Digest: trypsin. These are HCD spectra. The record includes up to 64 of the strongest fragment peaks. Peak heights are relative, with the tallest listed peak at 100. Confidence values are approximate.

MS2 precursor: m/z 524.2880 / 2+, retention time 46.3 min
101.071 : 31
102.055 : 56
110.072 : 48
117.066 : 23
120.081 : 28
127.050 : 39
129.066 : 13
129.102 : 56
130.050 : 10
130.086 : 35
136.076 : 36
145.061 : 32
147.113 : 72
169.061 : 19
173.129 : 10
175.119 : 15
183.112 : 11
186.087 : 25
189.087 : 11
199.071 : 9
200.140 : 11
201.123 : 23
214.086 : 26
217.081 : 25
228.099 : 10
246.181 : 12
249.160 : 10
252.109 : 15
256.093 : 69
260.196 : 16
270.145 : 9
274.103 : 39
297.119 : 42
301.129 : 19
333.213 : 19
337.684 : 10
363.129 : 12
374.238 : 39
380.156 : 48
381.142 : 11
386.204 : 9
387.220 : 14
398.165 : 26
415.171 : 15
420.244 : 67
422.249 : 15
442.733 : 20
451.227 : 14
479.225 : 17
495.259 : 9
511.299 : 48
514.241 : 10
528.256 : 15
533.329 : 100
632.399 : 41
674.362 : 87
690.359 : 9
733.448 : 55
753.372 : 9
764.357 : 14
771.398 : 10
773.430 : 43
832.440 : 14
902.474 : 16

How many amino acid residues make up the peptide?
10 amino acid residues.

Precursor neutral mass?
1046.561 Da, calculated as (m/z − 1.00728) × 2.

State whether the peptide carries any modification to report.
None to report.

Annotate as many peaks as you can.
Imm-Q (101.071); a1+ (102.055); y1-H2O+ (129.102); y1-NH3+ (130.086); y1+ (147.113); b2-H2O+ (169.061); y2+ (246.181); b3-H2O+ (297.119); y3+ (333.213); GQTV internal (386.204); VISS internal (387.220); b4-H2O+ (398.165); y4+ (420.244); y8-H2O++ (422.249); y5+ (533.329); y6+ (632.399); y7+ (733.448)

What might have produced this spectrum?
EGQTVISSVK
Assignment confidence: very high, 99%
Other contenders: none

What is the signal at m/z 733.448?
It is y7+ at m/z 733.448: the last 7 residues (TVISSVK), charge 1+.

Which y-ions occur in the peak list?
y1, y2, y3, y4, y5, y6 and y7.

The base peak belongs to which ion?
The ion observed at m/z 533.329 is y5+. It represents the last 5 residues (ISSVK), charge 1+.